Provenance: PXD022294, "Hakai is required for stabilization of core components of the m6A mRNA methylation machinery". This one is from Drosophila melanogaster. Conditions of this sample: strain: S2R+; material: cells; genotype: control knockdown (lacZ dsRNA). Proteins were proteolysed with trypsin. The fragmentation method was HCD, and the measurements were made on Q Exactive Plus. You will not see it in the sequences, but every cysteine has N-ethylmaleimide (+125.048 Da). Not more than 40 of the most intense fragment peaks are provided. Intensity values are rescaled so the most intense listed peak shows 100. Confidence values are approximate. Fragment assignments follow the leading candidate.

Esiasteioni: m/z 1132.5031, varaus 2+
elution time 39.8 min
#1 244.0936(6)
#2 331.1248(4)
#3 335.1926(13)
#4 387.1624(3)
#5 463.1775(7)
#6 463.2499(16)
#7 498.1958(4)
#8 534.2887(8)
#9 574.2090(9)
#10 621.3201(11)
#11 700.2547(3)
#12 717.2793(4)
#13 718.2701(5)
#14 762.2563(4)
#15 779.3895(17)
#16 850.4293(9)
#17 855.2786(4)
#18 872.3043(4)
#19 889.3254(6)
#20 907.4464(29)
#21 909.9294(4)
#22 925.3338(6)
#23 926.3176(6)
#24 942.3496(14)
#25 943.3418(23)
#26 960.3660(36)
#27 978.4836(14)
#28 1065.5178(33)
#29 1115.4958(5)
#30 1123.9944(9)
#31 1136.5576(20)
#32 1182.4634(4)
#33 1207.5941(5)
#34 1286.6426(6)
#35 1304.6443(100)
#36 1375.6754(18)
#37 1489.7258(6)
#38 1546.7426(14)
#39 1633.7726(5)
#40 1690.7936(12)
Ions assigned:
b2 244.09
b3 331.12
y3 335.19
y5 463.25
y6 534.29
b5 574.21
y7 621.32
b7-18 700.25
b7 718.27
y9 779.39
y10 850.43
b9-17 872.30
b9 889.33
y11 907.45
y22^2+ 909.93
b10-18 942.35
b10-17 943.34
b10 960.37
y12 978.48
y13 1065.52
precursor-17^2+ 1123.99
y14 1136.56
b13-17 1182.46
y15 1207.59
y16-18 1286.64
y16 1304.64
y17 1375.68
y18 1489.73
y19 1546.74
y20 1633.77
y21 1690.79
Best hit: NESDQGSGNAPAASAGAGTSAGASTK, probability 99%
Share of listed intensity explained: 92%; Backbone bonds with an ion: 20 of 25; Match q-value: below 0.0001; Protein: Protein purity of essence (poe, Q9VLT5); Residues: 673-698; Protein's organism: Drosophila melanogaster